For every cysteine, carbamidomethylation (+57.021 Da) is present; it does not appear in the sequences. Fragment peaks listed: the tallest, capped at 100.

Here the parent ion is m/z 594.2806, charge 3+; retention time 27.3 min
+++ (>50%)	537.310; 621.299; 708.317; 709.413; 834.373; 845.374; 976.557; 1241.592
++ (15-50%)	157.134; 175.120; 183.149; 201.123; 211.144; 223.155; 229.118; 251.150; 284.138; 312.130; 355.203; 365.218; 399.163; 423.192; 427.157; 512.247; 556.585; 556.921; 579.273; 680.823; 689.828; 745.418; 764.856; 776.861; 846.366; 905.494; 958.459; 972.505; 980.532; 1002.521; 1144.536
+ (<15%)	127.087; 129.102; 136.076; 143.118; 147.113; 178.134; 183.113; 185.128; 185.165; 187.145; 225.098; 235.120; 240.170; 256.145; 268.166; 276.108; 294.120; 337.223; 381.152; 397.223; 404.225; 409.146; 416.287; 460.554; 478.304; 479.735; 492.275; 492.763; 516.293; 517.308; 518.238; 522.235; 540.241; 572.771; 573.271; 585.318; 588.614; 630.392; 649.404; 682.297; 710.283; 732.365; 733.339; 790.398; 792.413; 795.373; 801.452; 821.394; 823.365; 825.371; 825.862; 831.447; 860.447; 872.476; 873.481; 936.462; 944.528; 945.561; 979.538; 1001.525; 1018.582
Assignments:
m/z 175.120: y1+
m/z 201.123: a2+
m/z 225.098: SH internal
m/z 229.118: b2+
m/z 235.120: HP internal
m/z 256.145: PW-CO internal
m/z 284.138: PW internal
m/z 294.120: SSH-H2O internal
m/z 312.130: SSH internal
m/z 397.223: PWL internal
m/z 423.192: y6++
m/z 427.157: DSSH internal
m/z 479.735: y7++
m/z 512.247: a5+
m/z 522.235: b5-H2O+
m/z 540.241: b5+
m/z 556.585: y13+++
m/z 556.921: y13+++ isotope
m/z 572.771: y8++
m/z 573.271: y8++ isotope
m/z 579.273: y4+
m/z 621.299: y9++
m/z 680.823: y10-H2O++
m/z 689.828: y10++
m/z 708.317: y5+
m/z 733.339: y11++
m/z 776.861: y12++
m/z 795.373: a7+
m/z 823.365: b7+
m/z 825.371: y13-H2O++
m/z 825.862: y13-NH3++
m/z 834.373: y13++
m/z 845.374: y6+
m/z 936.462: b8+
m/z 958.459: y7+
m/z 1144.536: y8+
m/z 1241.592: y9+
Plausible peptides: {"IDSSHPWLHECMIR": "99%"}
Formula: C77H117N23O22S2
Protein: N-alpha-acetyltransferase 15, NatA auxiliary subunit (NAA15, Q9BXJ9)
Organism: Homo sapiens
Likely co-fragmented peptide: HLLDCCPHDILAGTR [z=3] - b2+ 251.150, y4+ 404.225, y5+ 517.308, y6+ 630.392, y7+ 745.418, y9+ 979.538

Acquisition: Species of origin: Homo sapiens. Sample details: run type: fraction series; strain: Hep3B; material: cells; health: hepatocellular carcinoma; method: Q Exactive, data-dependent LC-MS/MS; fraction: fraction 9. Frag. method: HCD.